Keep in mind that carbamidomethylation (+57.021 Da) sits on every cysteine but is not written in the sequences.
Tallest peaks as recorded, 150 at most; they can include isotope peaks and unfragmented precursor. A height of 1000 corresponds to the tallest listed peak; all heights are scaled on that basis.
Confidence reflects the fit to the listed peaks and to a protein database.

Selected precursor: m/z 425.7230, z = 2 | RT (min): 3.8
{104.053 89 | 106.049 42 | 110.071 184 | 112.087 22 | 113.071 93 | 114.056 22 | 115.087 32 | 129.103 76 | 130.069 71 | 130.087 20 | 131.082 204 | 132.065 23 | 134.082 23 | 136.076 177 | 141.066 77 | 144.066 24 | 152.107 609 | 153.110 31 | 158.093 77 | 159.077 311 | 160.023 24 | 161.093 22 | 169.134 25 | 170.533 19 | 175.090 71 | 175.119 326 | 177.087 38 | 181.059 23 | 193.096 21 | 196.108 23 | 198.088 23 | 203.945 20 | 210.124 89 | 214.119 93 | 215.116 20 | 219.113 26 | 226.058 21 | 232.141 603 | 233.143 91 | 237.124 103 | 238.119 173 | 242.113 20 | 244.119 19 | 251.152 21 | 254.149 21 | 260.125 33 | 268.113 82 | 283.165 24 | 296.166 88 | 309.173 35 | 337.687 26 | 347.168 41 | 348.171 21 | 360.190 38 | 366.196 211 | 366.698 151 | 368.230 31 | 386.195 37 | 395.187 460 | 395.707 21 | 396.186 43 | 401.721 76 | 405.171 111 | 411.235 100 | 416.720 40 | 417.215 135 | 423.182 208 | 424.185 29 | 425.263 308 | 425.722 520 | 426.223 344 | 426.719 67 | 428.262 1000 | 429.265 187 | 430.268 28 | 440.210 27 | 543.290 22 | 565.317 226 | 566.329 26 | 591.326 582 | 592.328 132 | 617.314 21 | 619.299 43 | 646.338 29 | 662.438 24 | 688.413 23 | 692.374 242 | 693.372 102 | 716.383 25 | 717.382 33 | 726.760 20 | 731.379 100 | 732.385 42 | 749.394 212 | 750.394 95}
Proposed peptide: TGTYK[Crotonyl]GR - good, 90%
PTMs: crotonylation on K5
Precursor error: -3.5 ppm
Cleavages seen: 6 of 6
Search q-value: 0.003
Taxon: Escherichia coli
Neutral mass: 849.431 Da
Residues whose order the peaks leave open: none
Assignments: 175.119 y1, 232.141 y2, 428.262 y3, 591.326 y4, 296.166 y4(2+), 692.374 y5, 749.394 y6, 159.077 b2, 260.125 b3, 158.093 y1-NH3, 215.116 y2-NH3, 411.235 y3-NH3, 337.687 y5-H2O(2+), 731.379 y6-H2O, 366.196 y6-H2O(2+), 141.066 b2-H2O, 242.113 b3-H2O, 131.082 a2, 416.720 p-H2O(2+), 417.215 p-NH3(2+), 425.722 p(2+), 254.149 int K[Crotonyl]G, 360.190 int YK[Crotonyl], 112.087 immonium R-NH3, 136.076 immonium Y, 233.143 y2 isotope, 366.698 y6-H2O(2+) isotope, 426.223 p(2+) isotope, 429.265 y3 isotope, 430.268 y3 2nd isotope, 592.328 y4 isotope, 693.372 y5 isotope, 732.385 y6-H2O isotope, 750.394 y6 isotope

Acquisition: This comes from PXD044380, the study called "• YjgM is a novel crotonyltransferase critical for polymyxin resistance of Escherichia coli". The sample was taken from Escherichia coli. Whole-cell protein digested with trypsin; crotonyl-lysine peptides enriched with anti-crotonyl resin; nanoLC on a 15 cm C18 column with a 40 min gradient; NSI Q Exactive Plus MS/MS. The sample: material: whole-cell protein; genotype: wild type; extract: crotonyl-lysine peptide enrichment. Peptides were generated by digestion with trypsin. Fragmentation: HCD.